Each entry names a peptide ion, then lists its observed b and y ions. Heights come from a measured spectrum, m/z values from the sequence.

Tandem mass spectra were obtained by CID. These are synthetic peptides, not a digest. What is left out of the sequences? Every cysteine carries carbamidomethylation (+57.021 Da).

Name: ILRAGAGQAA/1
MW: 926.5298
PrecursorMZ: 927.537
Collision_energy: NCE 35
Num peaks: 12
383.277 24 b3
417.209 1 y5
454.314 7 b4
474.231 7 y6
511.335 5 b5
545.268 12 y7
582.372 8 b6
639.394 25 b7
701.369 25 y8
767.452 37 b8
814.453 12 y9
838.489 100 b9

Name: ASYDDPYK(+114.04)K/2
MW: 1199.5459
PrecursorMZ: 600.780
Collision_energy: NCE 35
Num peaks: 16
322.140 2 b3
325.187 1 y4++
382.701 1 y5++
389.251 8 y2
437.167 15 b4
440.214 1 y6++
521.746 72 y7++
527.727 1 b8++
552.194 40 b5
565.262 20 y8++
649.246 100 b6
764.394 45 y5
812.310 4 b7
879.421 39 y6
1042.484 12 y7
1054.448 21 b8

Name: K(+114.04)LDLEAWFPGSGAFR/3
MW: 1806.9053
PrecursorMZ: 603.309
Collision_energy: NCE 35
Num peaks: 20
346.180 57 y7++
393.224 2 y3
419.714 23 y8++
450.246 6 y4
471.256 3 b3
485.753 14 b7++
512.754 3 y9++
537.278 6 y5
548.272 1 y10++
559.287 100 b8++
584.340 1 b4
594.299 10 y6
636.325 2 b10++
679.841 6 b11++
691.352 78 y7
713.383 2 b5
784.420 5 b6
838.421 7 y8
970.499 13 b7
1117.568 16 b8